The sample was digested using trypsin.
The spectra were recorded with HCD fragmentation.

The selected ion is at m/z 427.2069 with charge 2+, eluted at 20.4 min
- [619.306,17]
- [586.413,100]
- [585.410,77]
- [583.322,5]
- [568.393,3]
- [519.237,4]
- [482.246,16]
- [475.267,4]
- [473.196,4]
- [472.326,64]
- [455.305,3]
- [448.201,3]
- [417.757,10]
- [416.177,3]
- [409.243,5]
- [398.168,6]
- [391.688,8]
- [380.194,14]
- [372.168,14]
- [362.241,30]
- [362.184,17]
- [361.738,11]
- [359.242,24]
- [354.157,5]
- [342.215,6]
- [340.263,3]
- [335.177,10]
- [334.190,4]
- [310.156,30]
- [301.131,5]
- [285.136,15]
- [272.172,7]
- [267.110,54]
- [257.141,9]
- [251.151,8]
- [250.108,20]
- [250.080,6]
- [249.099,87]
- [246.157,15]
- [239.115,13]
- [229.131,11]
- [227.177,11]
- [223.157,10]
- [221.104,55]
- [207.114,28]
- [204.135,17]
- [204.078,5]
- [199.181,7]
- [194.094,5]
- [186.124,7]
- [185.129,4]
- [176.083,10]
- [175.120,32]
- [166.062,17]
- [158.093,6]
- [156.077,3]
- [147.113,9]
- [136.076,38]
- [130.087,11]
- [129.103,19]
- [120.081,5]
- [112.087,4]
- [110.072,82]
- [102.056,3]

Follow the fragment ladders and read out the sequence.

Precursor record: m/z 427.2069 | charge 2+ | neutral mass 852.399 Da.

Start at 19.018 (water plus a proton) and follow the y series from the C-terminus:
y1 147.113: +128.095 = K
y2 204.135: +57.022 = G
y3 335.177: +131.042 = M
y4 482.246: +147.069 = F
y5 619.306: +137.060 = H
Difference between MH+ and the last y ion: 234.10 = possibly A + Y, or F + S, or H + P

b ions read from the N-terminal end; the starting point is a proton (1.007):
b(n) 372.168: +371.161 = an unresolved gap
b(n) 519.237: +147.069 = F
Beyond the last b ion, up to the whole peptide (MH+, less water): 316.16 = an unresolved gap

Reading, N- to C-terminus: <234.10>HFMGK (unresolved stretches are given as masses).

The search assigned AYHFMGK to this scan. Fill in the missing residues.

The gap of 234.10 is AY, calculated 234.100.
The whole peptide comes to 852.395 Da, against 852.399 measured.

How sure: 99%
Peak labels: 147.11: y1+, 204.14: y2+, 335.18: y3+, 482.25: y4+, 619.31: y5+, 310.16: y5++, 391.69: y6++, 372.17: b3+, 519.24: b4+, 354.16: b6++, 129.10: y1-H2O+, 130.09: y1-NH3+, 186.12: y2-H2O+, 207.11: a2+, 416.18: int. HFM, 448.20: int. YHF, 473.20: int. HFMG, 110.07: Imm-H, 120.08: Imm-F, 136.08: Imm-Y